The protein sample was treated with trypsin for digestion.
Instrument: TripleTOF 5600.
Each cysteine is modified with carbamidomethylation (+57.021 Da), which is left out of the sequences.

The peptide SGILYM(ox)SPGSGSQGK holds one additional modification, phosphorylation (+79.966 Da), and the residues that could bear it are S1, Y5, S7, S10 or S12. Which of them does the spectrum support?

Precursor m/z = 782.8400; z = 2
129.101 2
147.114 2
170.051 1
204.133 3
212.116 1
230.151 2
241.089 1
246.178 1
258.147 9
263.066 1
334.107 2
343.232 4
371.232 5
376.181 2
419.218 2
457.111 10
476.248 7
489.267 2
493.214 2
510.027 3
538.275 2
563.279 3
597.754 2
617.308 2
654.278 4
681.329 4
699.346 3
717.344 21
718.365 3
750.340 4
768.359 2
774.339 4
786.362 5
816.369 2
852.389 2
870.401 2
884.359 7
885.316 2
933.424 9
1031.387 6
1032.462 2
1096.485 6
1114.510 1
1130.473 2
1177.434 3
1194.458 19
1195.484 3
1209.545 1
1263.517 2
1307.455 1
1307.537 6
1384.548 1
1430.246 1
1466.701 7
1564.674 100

On the basis of b6 at 681.329, y9 at 884.359 and y10 at 1031.387, the site that fits is S7, not Y5. There is a fit between y6 at 563.279 and y8 at 717.344 and S7, and none between y6 at 563.279 and y8 at 717.344 and S10. The ion evidence from y5 at 476.248, y6 at 563.279 and y8 at 717.344 matches a modified S7 and not a modification on S12. The modification is on S7: SGILYM(ox)S(ph)PGSGSQGK.

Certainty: 99%
Marked peaks: 147.114 -> y1, 204.133 -> y2, 419.218 -> y4, 476.248 -> y5, 563.279 -> y6, 717.344 -> y8, 884.359 -> y9, 1031.387 -> y10, 1194.458 -> y11, 1307.537 -> y12, 654.278 -> y12²⁺, 258.147 -> b3, 371.232 -> b4, 681.329 -> b6, 129.101 -> y1-H2O, 699.346 -> y8-H2O, 786.362 -> y9-H3PO4, 933.424 -> y10-H3PO4, 1096.485 -> y11-H3PO4, 1177.434 -> y11-NH3, 1209.545 -> y12-H3PO4, 750.340 -> b7-H3PO4, 230.151 -> a3, 774.339 -> p-NH3²⁺, 1564.674 -> p